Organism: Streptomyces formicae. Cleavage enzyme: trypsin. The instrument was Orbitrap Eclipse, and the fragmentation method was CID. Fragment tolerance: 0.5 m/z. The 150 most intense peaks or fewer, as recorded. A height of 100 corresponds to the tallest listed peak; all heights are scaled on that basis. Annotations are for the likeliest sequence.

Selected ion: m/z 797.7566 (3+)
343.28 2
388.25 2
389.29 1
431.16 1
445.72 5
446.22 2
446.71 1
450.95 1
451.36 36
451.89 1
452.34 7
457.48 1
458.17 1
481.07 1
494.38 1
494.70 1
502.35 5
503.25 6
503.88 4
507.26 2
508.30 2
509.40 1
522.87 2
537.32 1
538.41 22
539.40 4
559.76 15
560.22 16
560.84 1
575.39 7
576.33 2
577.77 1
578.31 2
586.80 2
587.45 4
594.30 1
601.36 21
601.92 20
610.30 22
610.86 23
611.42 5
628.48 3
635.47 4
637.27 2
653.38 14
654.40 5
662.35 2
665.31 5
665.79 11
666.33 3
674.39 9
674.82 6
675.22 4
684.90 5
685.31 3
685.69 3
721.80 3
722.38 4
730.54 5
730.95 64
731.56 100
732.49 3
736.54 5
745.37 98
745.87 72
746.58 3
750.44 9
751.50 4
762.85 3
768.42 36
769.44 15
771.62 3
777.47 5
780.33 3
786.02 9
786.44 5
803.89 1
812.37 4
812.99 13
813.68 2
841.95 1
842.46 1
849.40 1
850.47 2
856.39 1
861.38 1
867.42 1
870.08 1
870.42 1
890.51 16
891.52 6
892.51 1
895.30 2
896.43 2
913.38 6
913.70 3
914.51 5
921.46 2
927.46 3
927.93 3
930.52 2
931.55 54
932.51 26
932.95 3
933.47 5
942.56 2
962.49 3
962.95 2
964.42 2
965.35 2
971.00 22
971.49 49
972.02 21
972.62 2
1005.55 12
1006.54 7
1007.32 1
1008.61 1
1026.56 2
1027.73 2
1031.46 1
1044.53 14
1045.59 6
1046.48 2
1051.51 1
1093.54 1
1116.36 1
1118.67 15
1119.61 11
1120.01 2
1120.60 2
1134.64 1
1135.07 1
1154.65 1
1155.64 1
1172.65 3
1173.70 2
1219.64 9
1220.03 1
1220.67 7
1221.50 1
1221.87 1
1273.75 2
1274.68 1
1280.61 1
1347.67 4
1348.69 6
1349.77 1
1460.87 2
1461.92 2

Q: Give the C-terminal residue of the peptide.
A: Lysine (K)

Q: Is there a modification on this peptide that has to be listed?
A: Yes, report a TMTpro tag on the N-terminus and a TMTpro tag on K16.

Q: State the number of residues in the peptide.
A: Number of residues: 16.

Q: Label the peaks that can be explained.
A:
mz,ion
451.36,y1
538.41,y2
539.40,y2 isotope
560.22,b8^2+
575.39,b3
576.33,b3 isotope
601.36,b9-18^2+
610.30,b9^2+
635.47,y3-18
653.38,y3
654.40,y3 isotope
662.35,b4
674.39,b10^2+
730.95,b11^2+
750.44,y4-18
768.42,y4
769.44,y4 isotope
777.47,b5
890.51,b6
891.52,b6 isotope
927.46,b14^2+
931.55,y5
932.51,y5 isotope
971.00,b15^2+
1005.55,b7
1044.53,y6
1045.59,y6 isotope
1118.67,b8
1119.61,b8 isotope
1172.65,y7
1173.70,y7 isotope
1219.64,b9
1273.75,y8
1274.68,y8 isotope
1347.67,b10

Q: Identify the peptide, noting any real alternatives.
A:
#1 [+304.2071]-GNVSDIDLTQLYDDSK[+304.2071] (prob. 99%)

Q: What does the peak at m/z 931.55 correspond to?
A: m/z 931.55 is labelled y5, which refers to the last 5 residues (YDDSK), charge 1+.

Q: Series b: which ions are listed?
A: b3, b4, b5, b6, b7, b8, b9, b10, b11, b14 and b15.

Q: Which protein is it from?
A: UvrABC system protein A (KY5_0719c, A0A291Q2M3), residues 185 to 200.

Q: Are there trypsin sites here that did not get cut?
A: None were missed.